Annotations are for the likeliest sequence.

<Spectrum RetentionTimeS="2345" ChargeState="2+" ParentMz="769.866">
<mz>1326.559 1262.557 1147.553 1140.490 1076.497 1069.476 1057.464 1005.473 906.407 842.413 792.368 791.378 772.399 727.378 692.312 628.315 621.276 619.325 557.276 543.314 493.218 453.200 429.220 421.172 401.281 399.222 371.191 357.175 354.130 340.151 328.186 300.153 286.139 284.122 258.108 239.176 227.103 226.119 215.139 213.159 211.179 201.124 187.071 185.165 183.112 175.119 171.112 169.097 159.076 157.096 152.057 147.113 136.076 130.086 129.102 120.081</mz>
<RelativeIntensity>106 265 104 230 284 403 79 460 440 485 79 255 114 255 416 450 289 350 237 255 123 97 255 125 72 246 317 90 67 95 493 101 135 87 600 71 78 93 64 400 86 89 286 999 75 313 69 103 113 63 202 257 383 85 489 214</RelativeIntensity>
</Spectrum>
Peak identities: 136.076 is immonium Y, 175.119 is y1, 185.165 is a2, 213.159 is b2, 258.108 is DAA internal, 286.139 is VDA internal, 328.186 is b3, 357.175 is VDAA internal, 399.222 is b4, 421.172 is DAAY internal, 429.220 is y5-CH4SO, 493.218 is y5, 557.276 is y6-CH4SO, 621.276 is y6, 628.315 is y7-CH4SO, 692.312 is y7, 727.378 is y8-CH4SO, 791.378 is y8, 842.413 is y9-CH4SO, 906.407 is y9, 1005.473 is y10-CH4SO, 1069.476 is y10, 1147.553 is y12-CH4SO, 1326.559 is y13
Possible peptides: {"LVDAAYDVAQGGM(ox)GR": "99%"}
Chemical formula: C64H103N19O23S
Calculated mass: 1537.7195 Da
Matched intensity: 62%
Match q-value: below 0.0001
Source protein: NAD(P)-binding domain-containing protein (PANT1444_LOCUS4143, A0A7S0E5F8)
Position in protein: 294-308
Organism: Phaeocystis antarctica
Observed mass: 1537.717 Da
Stretches of unproven order: L1-V2, G11-G14

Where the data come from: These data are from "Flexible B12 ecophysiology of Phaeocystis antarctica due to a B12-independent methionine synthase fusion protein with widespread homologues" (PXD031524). The sample analysed here came from Phaeocystis antarctica. The proteins had been digested by trypsin. Data were collected on Q Exactive.